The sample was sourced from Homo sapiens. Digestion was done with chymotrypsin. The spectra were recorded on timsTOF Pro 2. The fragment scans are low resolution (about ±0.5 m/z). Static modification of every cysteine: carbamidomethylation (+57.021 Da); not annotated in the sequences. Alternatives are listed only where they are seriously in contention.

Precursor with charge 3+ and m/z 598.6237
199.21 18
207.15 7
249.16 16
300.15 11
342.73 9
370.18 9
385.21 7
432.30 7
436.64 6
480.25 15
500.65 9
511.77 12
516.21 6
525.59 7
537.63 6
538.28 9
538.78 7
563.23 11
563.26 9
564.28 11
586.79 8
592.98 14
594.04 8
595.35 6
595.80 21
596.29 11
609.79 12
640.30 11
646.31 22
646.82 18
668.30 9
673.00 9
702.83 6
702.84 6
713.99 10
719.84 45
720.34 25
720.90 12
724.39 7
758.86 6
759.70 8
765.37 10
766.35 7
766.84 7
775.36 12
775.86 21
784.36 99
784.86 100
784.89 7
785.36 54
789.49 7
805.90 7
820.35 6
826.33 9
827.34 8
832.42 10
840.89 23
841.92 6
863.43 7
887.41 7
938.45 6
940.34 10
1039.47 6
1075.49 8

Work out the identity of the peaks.
595.35 y(4) | 724.39 y(5) +E | 887.41 y(6) +Y | 1075.49 y(8) +TS | 538.28 y(8)²⁺ | 595.80 y(9)²⁺ +D | 646.31 y(10)²⁺ +T | 719.84 y(11)²⁺ +F | 784.36 y(12)²⁺ +E | 840.89 y(13)²⁺ +L | 820.35 b(7) | 586.79 y(9)-H2O²⁺ | 775.36 y(12)-H2O²⁺ | 199.21 a(2) | 592.98 precursor-H2O³⁺

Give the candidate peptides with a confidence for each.
LLEFTDTSYEEKRY
Assignment confidence: very high

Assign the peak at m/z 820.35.
Peak at m/z 820.35, assigned b(7): the first 7 residues (LLEFTDT), charge 1+.

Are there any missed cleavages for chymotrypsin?
Count: 4. Location: after L1, L2, F4 and Y9.

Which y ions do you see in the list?
y4, y5, y6, y8, y9, y10, y11, y12 and y13.